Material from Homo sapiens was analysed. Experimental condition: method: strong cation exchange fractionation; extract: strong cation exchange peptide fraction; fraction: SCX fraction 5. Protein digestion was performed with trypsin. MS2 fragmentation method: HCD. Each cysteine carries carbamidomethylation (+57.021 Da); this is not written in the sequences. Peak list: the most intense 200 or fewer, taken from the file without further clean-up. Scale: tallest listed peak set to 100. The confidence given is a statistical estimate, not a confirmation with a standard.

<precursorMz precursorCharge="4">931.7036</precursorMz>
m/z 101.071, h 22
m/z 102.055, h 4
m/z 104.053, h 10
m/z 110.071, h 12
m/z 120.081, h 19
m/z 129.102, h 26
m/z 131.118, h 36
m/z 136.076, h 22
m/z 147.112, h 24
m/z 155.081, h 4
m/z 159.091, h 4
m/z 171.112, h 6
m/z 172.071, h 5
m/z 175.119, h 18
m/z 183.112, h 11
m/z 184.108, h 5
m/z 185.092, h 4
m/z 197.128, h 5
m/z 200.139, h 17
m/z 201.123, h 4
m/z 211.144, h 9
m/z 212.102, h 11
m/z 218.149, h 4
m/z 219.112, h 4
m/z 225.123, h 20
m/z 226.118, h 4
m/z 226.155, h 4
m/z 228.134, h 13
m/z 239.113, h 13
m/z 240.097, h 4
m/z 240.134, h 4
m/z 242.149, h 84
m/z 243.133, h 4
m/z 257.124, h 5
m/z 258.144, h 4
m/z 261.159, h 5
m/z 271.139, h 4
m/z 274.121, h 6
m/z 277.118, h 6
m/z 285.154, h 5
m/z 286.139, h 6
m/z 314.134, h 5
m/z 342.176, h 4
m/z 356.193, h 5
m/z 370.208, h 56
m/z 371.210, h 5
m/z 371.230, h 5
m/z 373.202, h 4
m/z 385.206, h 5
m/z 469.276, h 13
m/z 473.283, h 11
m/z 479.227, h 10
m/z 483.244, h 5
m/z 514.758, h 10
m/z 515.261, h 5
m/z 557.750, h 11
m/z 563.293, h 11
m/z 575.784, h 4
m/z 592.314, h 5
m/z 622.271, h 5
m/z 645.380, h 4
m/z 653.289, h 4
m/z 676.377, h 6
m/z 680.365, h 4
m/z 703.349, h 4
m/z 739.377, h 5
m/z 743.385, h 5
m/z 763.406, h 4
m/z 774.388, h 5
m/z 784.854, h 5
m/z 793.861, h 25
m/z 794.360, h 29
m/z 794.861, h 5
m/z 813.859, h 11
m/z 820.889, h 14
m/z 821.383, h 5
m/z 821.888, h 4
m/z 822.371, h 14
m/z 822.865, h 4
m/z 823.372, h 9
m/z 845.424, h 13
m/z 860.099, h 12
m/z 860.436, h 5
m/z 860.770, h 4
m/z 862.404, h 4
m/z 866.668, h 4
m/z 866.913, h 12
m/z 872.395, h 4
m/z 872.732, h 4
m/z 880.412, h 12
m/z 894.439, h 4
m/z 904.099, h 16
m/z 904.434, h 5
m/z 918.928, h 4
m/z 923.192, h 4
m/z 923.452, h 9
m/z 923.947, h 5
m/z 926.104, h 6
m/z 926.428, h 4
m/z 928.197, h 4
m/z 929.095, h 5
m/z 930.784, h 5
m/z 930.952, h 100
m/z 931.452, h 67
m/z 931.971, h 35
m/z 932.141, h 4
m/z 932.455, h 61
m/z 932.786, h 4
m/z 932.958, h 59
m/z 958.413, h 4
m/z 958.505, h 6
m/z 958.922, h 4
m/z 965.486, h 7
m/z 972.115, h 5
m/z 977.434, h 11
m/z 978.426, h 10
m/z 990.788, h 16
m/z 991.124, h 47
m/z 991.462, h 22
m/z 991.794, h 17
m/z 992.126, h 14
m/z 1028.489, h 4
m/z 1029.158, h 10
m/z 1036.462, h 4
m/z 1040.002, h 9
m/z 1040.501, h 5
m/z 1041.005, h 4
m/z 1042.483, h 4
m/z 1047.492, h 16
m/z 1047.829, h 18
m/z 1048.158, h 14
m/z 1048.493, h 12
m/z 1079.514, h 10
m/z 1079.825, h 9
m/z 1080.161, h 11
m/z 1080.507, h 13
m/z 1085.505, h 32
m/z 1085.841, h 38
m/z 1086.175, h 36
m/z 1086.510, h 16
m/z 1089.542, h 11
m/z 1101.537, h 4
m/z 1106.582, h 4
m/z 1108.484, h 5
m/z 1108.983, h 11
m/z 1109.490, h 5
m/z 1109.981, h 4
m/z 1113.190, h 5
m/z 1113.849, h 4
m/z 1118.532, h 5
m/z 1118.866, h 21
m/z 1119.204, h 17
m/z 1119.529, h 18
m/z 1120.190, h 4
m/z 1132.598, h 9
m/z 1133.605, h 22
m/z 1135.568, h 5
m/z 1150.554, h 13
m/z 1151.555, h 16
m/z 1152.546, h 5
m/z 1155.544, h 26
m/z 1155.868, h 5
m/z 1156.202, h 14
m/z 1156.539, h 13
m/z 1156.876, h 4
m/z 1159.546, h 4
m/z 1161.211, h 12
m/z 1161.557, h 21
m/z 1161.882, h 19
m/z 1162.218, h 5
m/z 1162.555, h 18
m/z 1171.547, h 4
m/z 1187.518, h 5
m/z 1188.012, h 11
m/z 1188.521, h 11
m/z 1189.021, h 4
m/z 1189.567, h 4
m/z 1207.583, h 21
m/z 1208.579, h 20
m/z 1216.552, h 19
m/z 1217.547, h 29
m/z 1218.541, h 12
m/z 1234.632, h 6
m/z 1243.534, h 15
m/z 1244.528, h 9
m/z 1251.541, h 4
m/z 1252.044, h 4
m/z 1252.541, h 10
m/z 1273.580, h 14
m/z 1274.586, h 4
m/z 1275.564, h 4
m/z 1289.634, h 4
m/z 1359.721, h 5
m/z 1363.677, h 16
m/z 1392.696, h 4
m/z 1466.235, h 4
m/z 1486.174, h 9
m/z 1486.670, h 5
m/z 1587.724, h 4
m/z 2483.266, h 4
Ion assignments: 175.119 y1 +R; 473.283 y4 +INA; 862.404 y7 +MEE; 977.434 y8 +D; 557.750 y9(2+) +H; 1243.534 y10 +E; 622.271 y10(2+); 820.889 y14(2+); 958.413 y16(2+) +CD; 1108.484 y19(2+) +GKD; 1187.518 y21(2+) +SA; 1251.541 y22(2+) +Q; 872.395 y23(3+) +I; 929.095 y25(3+) +GL; 990.788 y27(3+) +GQ; 1028.489 y28(3+) +L; 1047.492 y29(3+) +G; 1085.505 y30(3+) +N; 1118.532 y31(3+) +V; 1161.211 y32(3+) +Q; 242.149 b2 +LQ; 370.208 b3 +Q; 469.276 b4 +V; 225.123 b2-NH3; 931.452 precursor(4+); 228.134 int GLG; 271.139 int VNG; 285.154 int NGL; 342.176 int QVN; 356.193 int QQV; 101.071 imm(Q); 102.055 imm(E); 104.053 imm(M); 110.071 imm(H); 371.210 b3+i; 821.383 y14(2+)+i; 821.888 y14(2+)+2i; 872.732 y23(3+)+i; 958.922 y16(2+)+i; 991.124 y27(3+)+i; 991.462 y27(3+)+2i; 991.794 y27(3+)+3i; 1047.829 y29(3+)+i; 1048.158 y29(3+)+2i; 1048.493 y29(3+)+3i; 1085.841 y30(3+)+i; 1086.175 y30(3+)+2i; 1086.510 y30(3+)+3i; 1108.983 y19(2+)+i; 1109.490 y19(2+)+2i; 1118.866 y31(3+)+i; 1119.204 y31(3+)+2i; 1119.529 y31(3+)+3i; 1188.012 y21(2+)+i; 1188.521 y21(2+)+2i; 1189.021 y21(2+)+3i; 1244.528 y10+i; 1252.044 y22(2+)+i; 1252.541 y22(2+)+2i
Candidates, best first:
- LQQVNGLGQGLIQSAGKDCDVQGLEHDMEEINAR isolated at M+1 (confidence 0.85)
Modifications: only the fixed ones; Monoisotopic mass: 3721.7788 Da; Matched intensity: 38%; Measured neutral mass: 3722.785 Da (M+1 peak)